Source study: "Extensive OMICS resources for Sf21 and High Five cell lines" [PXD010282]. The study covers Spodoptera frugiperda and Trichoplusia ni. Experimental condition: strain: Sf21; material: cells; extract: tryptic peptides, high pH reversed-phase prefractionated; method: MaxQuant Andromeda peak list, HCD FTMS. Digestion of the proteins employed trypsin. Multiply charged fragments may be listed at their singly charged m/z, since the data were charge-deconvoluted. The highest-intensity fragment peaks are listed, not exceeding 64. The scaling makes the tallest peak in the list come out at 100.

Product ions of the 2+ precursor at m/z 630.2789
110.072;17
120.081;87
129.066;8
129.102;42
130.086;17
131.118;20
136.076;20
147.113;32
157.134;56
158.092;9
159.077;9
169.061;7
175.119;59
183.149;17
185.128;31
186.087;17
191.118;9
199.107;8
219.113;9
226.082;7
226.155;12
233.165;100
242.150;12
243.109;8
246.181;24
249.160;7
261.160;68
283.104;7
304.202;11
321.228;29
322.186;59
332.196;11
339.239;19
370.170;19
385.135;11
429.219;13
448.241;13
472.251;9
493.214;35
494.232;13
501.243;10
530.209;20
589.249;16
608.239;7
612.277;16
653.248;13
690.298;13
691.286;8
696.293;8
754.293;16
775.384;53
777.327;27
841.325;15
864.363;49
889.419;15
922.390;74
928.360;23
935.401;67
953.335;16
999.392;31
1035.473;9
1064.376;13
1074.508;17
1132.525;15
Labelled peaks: 175.119 [y1], 493.214 [y5], 653.248 [y6], 754.293 [y7], 841.325 [y8], 928.360 [y9], 999.392 [y10], 261.160 [b2], 332.196 [b3], 158.092 [y1-NH3], 429.219 [y5-CH4SO], 589.249 [y6-CH4SO], 690.298 [y7-CH4SO], 777.327 [y8-CH4SO], 864.363 [y9-CH4SO], 935.401 [y10-CH4SO], 233.165 [a2], 304.202 [a3], 120.081 [imm(F)]
Top candidate: LFASSTC(cam)GGM(ox)GR 99%
PTMs: carbamidomethylation on C7 and oxidation on M10
Molecular formula: C50H82N16O18S2
Mass error: -0.2 ppm
Explained intensity: 44%
Cleavages seen: 7 of 11
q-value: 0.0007
Observed mass: 1258.543 Da
Order not shown by the fragments: L1-F2, G8-G11